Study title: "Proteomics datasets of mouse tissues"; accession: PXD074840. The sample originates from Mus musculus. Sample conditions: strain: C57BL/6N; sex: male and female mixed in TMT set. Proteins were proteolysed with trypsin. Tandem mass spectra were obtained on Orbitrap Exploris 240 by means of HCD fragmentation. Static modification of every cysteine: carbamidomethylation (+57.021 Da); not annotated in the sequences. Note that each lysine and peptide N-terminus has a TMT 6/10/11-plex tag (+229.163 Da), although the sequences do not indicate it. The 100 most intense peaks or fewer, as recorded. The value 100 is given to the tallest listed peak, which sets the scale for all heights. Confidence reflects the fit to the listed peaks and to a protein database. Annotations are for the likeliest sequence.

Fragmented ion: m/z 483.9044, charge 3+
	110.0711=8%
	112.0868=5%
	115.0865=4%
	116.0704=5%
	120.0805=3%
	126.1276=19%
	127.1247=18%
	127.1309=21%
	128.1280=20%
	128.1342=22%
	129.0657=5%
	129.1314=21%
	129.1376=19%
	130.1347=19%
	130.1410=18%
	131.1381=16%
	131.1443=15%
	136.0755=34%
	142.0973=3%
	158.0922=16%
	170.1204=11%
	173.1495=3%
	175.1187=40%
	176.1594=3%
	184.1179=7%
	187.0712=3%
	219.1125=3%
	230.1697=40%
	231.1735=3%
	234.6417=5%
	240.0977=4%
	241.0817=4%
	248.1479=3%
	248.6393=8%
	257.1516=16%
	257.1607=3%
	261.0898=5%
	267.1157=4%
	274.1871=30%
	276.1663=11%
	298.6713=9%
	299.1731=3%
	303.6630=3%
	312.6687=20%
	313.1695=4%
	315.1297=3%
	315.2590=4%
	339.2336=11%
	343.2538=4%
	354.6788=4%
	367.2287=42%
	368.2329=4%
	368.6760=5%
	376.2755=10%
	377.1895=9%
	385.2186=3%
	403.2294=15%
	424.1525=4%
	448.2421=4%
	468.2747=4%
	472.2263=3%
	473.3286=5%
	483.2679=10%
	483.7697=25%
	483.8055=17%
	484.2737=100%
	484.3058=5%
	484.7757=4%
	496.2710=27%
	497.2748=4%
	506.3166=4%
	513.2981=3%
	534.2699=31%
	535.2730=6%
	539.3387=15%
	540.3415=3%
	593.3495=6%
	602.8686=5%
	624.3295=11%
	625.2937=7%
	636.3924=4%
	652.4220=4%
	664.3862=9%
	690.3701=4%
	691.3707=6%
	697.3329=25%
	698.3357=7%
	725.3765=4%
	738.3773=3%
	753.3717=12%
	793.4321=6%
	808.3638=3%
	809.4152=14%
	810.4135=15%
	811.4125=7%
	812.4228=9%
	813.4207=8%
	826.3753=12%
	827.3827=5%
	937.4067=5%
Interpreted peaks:
imm(H): 110.0711
imm(R-NH3): 112.0868
reporter: 126.1276
reporter: 127.1247
reporter: 127.1309
reporter: 128.1280
reporter: 128.1342
reporter: 129.1314
reporter: 129.1376
reporter: 130.1347
reporter: 130.1410
reporter: 131.1381
reporter: 131.1443
imm(Y): 136.0755
y1-NH3: 158.0922
y1: 175.1187
b1 2+: 184.1179
intact tag: 230.1697
intact tag 13C: 231.1735
b2 2+: 248.6393
y2-NH3: 257.1607
int ME: 261.0898
y2: 274.1871
b3-H2O 2+: 303.6630
b3 2+: 312.6687
b3 2+ 13C: 313.1695
a1: 339.2336
b1: 367.2287
b1 13C: 368.2329
b4-NH3 2+: 368.6760
b4 2+: 377.1895
y3-H2O: 385.2186
y3: 403.2294
int EYM: 424.1525
a2: 468.2747
b2: 496.2710
b2 13C: 497.2748
y4: 534.2699
y4 13C: 535.2730
b3: 624.3295
y5: 697.3329
y5 13C: 698.3357
a4: 725.3765
b4: 753.3717
y6-H2O: 808.3638
y6: 826.3753
y6 13C: 827.3827
y7-NH3: 937.4067
What it could be:
1) HEQEYMEVR | 99%
Molecular formula: C59[13C]4H97N16[15N]O20S
Matched intensity: 61%
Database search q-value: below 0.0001
Protein: Transmembrane emp24 domain-containing protein 2 (Tmed2, Q9R0Q3)
Location: 146-154
Order taken from the database: none